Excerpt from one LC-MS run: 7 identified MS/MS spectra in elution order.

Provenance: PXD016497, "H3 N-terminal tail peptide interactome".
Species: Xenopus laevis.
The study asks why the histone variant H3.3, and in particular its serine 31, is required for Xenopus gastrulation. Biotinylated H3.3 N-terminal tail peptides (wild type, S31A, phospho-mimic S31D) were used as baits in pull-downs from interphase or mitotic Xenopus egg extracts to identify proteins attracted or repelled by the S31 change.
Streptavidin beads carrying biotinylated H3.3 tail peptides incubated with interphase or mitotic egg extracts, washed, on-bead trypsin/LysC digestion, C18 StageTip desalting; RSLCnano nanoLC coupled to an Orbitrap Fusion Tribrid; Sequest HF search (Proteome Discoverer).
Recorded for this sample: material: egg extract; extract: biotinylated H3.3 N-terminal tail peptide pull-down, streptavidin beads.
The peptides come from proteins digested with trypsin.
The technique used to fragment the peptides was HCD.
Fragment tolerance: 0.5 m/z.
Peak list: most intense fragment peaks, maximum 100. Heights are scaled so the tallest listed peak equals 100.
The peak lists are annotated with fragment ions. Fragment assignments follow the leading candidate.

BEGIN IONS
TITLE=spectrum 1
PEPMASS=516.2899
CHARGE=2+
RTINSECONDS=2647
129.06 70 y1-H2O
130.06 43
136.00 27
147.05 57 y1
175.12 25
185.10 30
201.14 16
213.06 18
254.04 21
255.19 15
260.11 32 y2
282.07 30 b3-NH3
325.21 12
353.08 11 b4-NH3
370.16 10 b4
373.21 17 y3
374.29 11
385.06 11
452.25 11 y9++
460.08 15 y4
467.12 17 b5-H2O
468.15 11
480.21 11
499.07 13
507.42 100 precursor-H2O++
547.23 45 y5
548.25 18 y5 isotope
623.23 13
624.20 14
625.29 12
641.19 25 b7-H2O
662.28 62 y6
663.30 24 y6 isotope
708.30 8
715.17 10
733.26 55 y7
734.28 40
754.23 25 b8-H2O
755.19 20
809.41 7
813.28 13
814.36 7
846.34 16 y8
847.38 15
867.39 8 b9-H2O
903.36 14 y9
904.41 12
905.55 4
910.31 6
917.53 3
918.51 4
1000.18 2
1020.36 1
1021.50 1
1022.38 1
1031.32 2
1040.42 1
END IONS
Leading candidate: QGLADSSLLK, 99%

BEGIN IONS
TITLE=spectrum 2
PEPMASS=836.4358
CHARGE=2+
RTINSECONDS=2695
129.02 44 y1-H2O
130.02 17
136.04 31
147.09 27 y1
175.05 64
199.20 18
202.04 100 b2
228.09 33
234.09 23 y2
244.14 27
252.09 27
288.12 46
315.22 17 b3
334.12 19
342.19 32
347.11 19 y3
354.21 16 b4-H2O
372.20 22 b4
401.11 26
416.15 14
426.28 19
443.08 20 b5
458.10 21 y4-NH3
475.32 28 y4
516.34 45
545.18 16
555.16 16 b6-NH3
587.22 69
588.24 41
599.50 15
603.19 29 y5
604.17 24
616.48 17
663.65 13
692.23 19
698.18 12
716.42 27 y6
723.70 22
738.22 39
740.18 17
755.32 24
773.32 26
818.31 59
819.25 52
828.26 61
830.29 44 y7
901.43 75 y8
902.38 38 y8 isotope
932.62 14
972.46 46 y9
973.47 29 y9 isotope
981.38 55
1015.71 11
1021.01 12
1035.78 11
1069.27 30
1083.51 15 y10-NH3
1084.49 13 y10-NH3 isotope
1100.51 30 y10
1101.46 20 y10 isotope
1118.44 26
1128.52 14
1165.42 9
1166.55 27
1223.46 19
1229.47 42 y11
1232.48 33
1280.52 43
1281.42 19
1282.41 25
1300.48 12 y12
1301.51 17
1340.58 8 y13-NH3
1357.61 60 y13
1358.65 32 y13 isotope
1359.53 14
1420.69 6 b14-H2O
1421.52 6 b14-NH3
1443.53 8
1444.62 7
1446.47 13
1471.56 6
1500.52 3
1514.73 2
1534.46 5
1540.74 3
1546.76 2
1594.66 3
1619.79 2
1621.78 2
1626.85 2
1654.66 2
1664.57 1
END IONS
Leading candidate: SNIGAEQAANIQQLSK, 99%

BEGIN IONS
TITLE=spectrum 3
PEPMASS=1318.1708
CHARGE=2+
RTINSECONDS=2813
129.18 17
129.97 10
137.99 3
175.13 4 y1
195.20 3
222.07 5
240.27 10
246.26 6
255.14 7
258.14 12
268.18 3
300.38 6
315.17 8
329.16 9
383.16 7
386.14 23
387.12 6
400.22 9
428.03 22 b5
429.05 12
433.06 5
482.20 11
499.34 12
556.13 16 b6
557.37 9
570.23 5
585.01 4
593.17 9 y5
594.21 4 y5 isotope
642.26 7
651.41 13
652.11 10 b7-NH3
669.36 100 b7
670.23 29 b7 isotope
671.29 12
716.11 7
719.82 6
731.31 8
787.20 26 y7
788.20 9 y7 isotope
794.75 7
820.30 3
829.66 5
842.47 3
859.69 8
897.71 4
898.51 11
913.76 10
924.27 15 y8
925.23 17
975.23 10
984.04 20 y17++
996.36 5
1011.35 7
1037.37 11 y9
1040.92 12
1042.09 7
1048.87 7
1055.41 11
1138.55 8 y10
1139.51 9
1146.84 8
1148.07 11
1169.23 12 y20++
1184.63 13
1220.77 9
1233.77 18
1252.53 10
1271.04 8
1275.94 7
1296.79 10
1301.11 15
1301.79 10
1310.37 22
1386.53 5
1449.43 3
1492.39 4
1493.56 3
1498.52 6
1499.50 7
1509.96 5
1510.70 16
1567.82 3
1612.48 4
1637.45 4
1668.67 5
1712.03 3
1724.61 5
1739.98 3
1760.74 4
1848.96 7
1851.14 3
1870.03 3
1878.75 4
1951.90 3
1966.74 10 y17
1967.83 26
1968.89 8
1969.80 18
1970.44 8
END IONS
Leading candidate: VAAGEKIPMTQEEITLHGHAFEAR, 99%

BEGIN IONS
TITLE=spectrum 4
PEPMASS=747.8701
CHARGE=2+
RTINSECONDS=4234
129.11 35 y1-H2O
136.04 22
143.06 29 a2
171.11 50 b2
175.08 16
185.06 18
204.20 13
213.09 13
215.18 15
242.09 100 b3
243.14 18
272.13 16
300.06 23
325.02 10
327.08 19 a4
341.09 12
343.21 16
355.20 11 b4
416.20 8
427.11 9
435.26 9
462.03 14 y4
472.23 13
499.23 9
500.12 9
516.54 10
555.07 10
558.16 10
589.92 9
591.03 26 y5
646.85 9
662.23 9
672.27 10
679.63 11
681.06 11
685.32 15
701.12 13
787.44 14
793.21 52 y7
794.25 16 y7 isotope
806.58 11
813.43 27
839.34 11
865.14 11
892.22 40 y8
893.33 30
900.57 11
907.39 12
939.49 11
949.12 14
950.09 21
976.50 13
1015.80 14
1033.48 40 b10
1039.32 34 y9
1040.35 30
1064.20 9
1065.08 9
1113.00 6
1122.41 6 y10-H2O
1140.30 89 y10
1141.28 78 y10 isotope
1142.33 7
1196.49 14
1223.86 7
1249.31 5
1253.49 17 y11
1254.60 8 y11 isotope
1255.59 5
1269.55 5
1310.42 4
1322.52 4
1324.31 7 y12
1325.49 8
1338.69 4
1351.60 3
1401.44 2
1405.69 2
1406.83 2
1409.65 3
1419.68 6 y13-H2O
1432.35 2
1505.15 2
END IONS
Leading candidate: GLAITFVSDEEDAK, 99%

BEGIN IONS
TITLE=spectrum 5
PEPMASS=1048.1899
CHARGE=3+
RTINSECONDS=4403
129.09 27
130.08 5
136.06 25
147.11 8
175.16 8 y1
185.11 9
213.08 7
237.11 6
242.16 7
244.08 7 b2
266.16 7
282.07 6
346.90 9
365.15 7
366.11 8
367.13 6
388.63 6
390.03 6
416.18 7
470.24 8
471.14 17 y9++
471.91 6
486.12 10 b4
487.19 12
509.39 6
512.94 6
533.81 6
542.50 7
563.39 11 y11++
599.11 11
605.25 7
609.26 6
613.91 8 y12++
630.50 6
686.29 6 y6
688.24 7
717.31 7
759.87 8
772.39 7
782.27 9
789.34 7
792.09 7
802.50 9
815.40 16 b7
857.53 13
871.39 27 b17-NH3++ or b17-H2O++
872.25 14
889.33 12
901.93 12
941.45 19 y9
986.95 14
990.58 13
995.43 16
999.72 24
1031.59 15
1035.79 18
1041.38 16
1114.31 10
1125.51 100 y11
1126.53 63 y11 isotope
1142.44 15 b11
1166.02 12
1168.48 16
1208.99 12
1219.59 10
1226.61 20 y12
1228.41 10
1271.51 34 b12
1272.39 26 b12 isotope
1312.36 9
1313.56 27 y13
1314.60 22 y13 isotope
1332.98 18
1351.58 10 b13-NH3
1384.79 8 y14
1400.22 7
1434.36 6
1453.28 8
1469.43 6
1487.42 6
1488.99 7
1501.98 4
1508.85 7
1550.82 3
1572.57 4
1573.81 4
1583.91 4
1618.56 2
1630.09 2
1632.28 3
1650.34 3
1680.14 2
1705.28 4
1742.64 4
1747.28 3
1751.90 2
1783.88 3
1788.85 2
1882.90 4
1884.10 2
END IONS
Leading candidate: KDQNSEINGGVEPTTSTASTPSPSADLLGLR, 99%

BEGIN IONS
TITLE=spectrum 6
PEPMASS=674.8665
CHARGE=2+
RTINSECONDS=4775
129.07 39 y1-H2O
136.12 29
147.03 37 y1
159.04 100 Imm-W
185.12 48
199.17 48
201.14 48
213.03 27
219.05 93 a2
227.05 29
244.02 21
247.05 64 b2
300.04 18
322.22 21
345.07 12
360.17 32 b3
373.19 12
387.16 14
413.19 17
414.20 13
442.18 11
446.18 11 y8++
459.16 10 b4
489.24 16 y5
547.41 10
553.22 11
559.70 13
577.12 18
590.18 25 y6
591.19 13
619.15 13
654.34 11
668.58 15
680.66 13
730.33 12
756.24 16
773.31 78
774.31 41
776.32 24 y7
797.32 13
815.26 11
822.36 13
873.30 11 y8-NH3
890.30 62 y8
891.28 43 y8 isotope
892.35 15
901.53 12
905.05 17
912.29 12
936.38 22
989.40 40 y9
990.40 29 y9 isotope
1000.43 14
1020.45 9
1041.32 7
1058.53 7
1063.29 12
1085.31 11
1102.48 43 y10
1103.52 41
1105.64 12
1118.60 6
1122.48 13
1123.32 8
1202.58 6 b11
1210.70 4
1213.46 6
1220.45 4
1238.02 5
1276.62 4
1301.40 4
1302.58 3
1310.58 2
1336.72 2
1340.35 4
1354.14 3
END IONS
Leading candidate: FVLVNWTGEGVK, 99%

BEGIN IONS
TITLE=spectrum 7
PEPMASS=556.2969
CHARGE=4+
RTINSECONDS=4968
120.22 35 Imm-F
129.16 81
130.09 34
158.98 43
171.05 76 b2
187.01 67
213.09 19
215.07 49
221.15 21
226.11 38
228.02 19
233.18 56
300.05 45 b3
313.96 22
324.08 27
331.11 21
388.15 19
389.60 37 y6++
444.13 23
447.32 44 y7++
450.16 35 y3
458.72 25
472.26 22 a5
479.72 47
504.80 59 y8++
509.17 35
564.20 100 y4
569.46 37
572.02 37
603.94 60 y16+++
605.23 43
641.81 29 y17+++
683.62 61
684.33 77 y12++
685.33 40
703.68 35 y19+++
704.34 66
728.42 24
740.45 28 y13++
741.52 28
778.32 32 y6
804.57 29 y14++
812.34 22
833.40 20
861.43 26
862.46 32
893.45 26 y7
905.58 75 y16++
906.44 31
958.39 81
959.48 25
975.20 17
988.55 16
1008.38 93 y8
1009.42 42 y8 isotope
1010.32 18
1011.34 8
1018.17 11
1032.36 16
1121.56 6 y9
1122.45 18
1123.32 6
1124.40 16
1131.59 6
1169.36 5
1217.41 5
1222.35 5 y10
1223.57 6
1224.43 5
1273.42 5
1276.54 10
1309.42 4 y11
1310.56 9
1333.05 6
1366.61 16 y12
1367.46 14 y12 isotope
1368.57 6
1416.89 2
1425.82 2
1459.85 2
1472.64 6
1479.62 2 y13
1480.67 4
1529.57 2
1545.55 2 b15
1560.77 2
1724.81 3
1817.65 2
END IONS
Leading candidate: LGEISDKIGSTIDDTINKFR, 99%